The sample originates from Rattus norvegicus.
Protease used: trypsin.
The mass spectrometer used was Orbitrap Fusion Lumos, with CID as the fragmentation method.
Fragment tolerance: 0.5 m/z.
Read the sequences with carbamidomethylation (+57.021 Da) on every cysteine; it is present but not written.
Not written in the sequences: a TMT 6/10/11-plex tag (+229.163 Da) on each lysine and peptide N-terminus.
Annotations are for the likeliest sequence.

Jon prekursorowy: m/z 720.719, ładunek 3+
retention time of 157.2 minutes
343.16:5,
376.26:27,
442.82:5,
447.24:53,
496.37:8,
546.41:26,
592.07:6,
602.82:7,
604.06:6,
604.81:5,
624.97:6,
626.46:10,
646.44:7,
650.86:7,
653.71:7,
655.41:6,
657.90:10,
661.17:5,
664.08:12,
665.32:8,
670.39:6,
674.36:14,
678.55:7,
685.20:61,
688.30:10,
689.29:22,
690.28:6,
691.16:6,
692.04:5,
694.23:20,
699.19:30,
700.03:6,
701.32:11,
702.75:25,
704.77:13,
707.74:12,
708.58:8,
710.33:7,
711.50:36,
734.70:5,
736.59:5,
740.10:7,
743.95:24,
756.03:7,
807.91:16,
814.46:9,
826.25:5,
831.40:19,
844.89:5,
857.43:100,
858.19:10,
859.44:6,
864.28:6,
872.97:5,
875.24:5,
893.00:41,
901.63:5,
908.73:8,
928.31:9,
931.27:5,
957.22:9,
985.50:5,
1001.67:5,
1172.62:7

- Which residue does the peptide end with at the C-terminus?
  Lysine, K.

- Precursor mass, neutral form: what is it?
  Subtract 1.00728 from the m/z and multiply the result by 3: 2159.135 Da.

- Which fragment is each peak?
  y1 at 376.26 | y2 at 447.24 | y3 at 546.41 | y4 at 674.36 | y11++ at 655.41 | y12++ at 699.19 | b1 at 343.16 | b9 at 1172.62 | b12++ at 694.23 | b13++ at 743.95 | b14++ at 807.91 | b15++ at 857.43 | b16++ at 893.00 | b8-H2O++ at 496.37 | b12-H2O++ at 685.20

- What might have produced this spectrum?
  IGCGFSTGYGSAVQVAK
Match confidence: firm, 99%